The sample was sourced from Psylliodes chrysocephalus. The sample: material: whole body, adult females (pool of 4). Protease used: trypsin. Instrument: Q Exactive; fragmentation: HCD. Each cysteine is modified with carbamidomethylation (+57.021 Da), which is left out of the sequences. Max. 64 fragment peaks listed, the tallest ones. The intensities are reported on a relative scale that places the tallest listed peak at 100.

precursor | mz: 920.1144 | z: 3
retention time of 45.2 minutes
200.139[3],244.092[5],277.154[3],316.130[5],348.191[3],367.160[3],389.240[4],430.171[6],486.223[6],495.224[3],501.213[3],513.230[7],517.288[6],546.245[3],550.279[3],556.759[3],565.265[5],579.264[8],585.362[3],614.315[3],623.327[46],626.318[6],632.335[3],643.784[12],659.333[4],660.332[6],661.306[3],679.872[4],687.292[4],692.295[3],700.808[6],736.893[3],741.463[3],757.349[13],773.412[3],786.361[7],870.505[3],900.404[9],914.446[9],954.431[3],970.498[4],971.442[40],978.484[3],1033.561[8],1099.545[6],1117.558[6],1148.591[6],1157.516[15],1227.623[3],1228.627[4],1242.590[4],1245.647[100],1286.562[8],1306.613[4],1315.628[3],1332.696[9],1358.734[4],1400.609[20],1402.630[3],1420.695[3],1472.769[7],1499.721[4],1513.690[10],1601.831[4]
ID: KGEQEDVNAWENIPDYERPVLEK [confident]
PTMs: none | Monoisotopic mass: 2757.3246 Da | Precursor error: -1.2 ppm | Share of listed intensity explained: 80% | Cleavages seen: 16 of 22 | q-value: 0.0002 | Source protein: non-specific serine/threonine protein kinase (PSYICH_LOCUS4557, A0A9P0CR31) | Protein's organism: Psylliodes chrysocephalus | Precursor neutral mass: 2757.321 Da | Order taken from the database: G2-D6, P19-V20, L21-E22
Annotation: y3 389.240 | y5 585.362 | y6 741.463 | y7 870.505 | y8 1033.561 | y8++ 517.288 | y9 1148.591 | y10 1245.647 | y10++ 623.327 | y11 1358.734 | y11++ 679.872 | y12 1472.769 | y12++ 736.893 | y13 1601.831 | y22++ 1315.628 | b6 687.292 | b7 786.361 | b8 900.404 | b9 971.442 | b9++ 486.223 | b10 1157.516 | b10++ 579.264 | b11 1286.562 | b11++ 643.784 | b12 1400.609 | b12++ 700.808 | b13 1513.690 | b13++ 757.349 | b22++ 1306.613 | y10-H2O 1227.623 | y10-NH3 1228.627 | y10-H2O++ 614.315 | y16-NH3++ 978.484 | b12-NH3++ 692.295 | precursor-NH3+++ 914.446 | internal EN 244.092 | internal WE 316.130 | internal WEN 430.171